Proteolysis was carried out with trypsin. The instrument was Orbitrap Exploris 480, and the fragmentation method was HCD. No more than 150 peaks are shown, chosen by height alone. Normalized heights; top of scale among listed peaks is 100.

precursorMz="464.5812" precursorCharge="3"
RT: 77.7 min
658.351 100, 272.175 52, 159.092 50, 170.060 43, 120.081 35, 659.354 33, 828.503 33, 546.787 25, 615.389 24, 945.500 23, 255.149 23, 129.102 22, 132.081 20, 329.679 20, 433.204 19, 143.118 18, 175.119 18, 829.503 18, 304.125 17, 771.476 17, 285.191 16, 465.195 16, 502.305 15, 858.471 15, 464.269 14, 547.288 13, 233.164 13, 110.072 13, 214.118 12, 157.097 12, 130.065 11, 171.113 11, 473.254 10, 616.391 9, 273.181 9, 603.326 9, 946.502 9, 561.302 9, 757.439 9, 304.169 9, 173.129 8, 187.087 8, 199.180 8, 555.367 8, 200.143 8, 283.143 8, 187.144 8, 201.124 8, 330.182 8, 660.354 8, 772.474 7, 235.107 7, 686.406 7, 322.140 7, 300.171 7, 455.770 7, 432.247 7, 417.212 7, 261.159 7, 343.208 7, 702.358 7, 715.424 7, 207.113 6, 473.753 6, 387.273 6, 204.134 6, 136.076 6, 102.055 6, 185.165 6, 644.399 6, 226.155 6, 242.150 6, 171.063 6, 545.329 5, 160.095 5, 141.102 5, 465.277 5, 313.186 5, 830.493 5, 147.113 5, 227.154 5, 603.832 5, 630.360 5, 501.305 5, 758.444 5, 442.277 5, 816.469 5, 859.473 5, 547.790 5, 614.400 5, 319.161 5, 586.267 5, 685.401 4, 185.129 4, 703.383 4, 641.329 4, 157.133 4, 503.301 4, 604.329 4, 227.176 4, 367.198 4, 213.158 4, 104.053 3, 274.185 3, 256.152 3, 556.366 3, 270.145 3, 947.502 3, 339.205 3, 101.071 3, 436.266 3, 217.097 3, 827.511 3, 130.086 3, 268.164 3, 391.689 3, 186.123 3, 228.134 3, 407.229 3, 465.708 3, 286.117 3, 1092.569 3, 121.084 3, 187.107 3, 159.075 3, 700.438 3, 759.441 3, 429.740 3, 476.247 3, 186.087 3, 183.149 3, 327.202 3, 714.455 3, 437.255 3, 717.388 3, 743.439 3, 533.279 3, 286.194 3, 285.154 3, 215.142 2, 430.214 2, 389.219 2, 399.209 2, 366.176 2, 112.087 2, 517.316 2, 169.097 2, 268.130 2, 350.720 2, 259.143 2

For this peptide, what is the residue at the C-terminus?
Arginine, R.

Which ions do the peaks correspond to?
175.119,y1
433.204,y3
561.302,y4
658.351,y5
329.679,y5++
858.471,y7
429.740,y7++
945.500,y8
473.254,y8++
1092.569,y9
546.787,y9++
603.326,y10++
300.171,b2
641.329,y5-NH3
272.175,a2
322.140,FSS internal
102.055,imm E
112.087,imm R-NH3
120.081,imm F
159.092,imm W
121.084,imm F iso1
160.095,imm W iso1
273.181,a2 iso1
330.182,y5++ iso1
473.753,y8++ iso1
547.288,y9++ iso1
547.790,y9++ iso2
603.832,y10++ iso1
604.329,y10++ iso2
659.354,y5 iso1
660.354,y5 iso2
859.473,y7 iso1
946.502,y8 iso1
947.502,y8 iso2

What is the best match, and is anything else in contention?
1. WIFSSIPKEER (99%)
Likely also present: VGGVLNIVR, 2+, precursor 463.79. Ions: b2 157.097, b3 214.118, y2 274.185, b4 313.186, y3 387.273, y5 614.400, y8 827.511